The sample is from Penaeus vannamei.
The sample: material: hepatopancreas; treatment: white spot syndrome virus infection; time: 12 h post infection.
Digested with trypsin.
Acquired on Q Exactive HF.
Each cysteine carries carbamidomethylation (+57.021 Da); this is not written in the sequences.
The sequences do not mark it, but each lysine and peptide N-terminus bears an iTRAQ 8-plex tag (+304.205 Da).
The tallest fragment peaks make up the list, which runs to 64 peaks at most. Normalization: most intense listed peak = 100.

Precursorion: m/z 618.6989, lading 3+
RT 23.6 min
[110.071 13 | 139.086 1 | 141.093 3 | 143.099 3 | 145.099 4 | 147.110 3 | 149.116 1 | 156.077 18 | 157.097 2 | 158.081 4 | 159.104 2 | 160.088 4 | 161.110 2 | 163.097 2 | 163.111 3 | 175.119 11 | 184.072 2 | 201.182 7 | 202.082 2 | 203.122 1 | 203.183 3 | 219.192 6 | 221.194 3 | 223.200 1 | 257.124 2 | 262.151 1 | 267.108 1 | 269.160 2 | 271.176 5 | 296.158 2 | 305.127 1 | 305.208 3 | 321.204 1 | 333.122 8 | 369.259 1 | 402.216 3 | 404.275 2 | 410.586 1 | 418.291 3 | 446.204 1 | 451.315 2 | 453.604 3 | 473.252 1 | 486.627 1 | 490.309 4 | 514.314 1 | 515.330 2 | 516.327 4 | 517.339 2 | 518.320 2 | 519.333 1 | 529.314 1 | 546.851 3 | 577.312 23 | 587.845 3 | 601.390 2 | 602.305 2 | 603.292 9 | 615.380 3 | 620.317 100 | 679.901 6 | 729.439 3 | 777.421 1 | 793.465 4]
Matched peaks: 110.071 imm H, 156.077 y1, 269.160 y2, 369.259 b1(2+), 490.309 b3(2+), 546.851 b4(2+), 615.380 b5(2+), 679.901 b6(2+), 729.439 b7(2+), 793.465 b8(2+)
First choice: KNQIHEVQIH 99%
Mods: only the fixed ones | Elemental formula: C68[13C]14H136N24[15N]2O22 | Cleavages seen: 8 of 9 | Taxon: Penaeus vannamei | Neutral mass: 1853.075 Da | Termini: one end was not made by the enzyme